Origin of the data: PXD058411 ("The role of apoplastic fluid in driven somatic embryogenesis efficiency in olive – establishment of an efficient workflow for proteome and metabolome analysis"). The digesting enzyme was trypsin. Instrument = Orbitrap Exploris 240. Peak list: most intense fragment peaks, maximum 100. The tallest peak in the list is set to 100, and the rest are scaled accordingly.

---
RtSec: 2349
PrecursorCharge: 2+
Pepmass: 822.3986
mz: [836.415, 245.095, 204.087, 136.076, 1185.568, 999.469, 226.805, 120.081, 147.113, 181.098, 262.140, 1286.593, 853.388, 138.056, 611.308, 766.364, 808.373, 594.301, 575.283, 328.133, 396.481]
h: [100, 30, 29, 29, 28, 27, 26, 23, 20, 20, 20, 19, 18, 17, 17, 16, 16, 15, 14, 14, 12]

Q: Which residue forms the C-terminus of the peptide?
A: Lysine (K).

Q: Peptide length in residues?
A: Residue count: 13.

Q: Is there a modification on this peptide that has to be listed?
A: Yes, as follows: oxidation on M3.

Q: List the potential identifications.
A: LPM(+15.99)TWYPQSYVDK (prob. 0.99)

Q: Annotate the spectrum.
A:
- 836.415: y7
- 245.095: int. PM(+15.99)
- 136.076: Y immonium
- 1185.568: y9
- 999.469: y8
- 147.113: y1
- 262.140: y2
- 1286.593: y10
- 611.308: y5
- 808.373: b6
- 575.283: int. PQSYV

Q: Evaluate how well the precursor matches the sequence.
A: From the calculated m/z, 822.3923, an error of +7.6 ppm follows.